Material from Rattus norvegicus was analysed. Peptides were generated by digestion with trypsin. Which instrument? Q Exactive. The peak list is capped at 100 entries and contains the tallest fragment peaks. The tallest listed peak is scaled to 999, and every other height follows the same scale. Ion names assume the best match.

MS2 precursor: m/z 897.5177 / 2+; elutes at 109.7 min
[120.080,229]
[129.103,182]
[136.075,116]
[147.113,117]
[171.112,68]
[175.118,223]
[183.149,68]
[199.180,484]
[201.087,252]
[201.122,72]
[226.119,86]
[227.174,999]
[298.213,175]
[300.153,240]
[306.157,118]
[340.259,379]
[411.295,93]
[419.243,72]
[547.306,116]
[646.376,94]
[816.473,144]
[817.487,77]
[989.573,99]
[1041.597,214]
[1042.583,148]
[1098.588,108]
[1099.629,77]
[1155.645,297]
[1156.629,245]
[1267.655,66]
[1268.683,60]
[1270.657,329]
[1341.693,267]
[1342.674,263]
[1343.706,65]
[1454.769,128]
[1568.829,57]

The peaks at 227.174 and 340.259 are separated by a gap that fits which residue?
Delta = 113.085; match: leucine or isoleucine (L/I) (residue mass 113.084).

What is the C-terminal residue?
The residue is arginine (R).

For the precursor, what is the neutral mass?
Subtract 1.00728 from the m/z and multiply the result by 2: 1793.021 Da.

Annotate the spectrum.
{"y1 +R": 175.118, "y2 +M": 306.157, "y3 +I": 419.243, "y4 +Q": 547.306, "y5 +V": 646.376, "y7 +GL": 816.473, "y9 +PQ": 1041.597, "y10 +G": 1098.588, "y11 +G": 1155.645, "y12 +N[+0.9840]": 1270.657, "y13 +A": 1341.693, "y14 +L": 1454.769, "b2 +LI": 227.174, "b3 +I": 340.259, "a2": 199.180, "int(GL)": 171.112, "int(PQ)": 226.119, "int(ILA)": 298.213, "int(LAN[+0.9840])": 300.153, "int(IILA)": 411.295}

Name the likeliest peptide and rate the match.
LIILAN[+0.9840]GGPQGLVQIMR (0.95)

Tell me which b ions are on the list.
b2 and b3.

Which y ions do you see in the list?
y1, y2, y3, y4, y5, y7, y9, y10, y11, y12, y13 and y14.

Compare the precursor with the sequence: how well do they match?
Calculated m/z: 897.5189; error: -1.4 ppm.